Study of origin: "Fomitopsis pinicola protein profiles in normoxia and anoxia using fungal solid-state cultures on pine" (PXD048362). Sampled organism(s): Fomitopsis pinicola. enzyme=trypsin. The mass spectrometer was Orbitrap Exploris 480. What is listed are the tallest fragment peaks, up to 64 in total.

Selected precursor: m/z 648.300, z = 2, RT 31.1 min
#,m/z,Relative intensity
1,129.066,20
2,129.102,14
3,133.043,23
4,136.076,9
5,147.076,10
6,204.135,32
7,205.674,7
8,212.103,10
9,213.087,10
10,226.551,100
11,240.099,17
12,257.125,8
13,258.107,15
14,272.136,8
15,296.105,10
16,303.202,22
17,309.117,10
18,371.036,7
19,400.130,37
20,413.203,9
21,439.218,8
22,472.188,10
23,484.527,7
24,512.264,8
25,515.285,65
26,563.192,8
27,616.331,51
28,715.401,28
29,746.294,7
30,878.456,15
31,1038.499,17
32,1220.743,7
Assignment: EQC[+57.0215]YVTPDVGK (0.99)
Mods: carbamidomethylation on C3; Chemical formula: C55H86N14O20S
Ions assigned:
129.102 → y1-H2O
133.043 → immonium C(cam)
136.076 → immonium Y
204.135 → y2
213.087 → internal PD
240.099 → b2-H2O
258.107 → b2
303.202 → y3
400.130 → b3-H2O
413.203 → internal VTPD
515.285 → y5
563.192 → b4-H2O
616.331 → y6
715.401 → y7
878.456 → y8
1038.499 → y9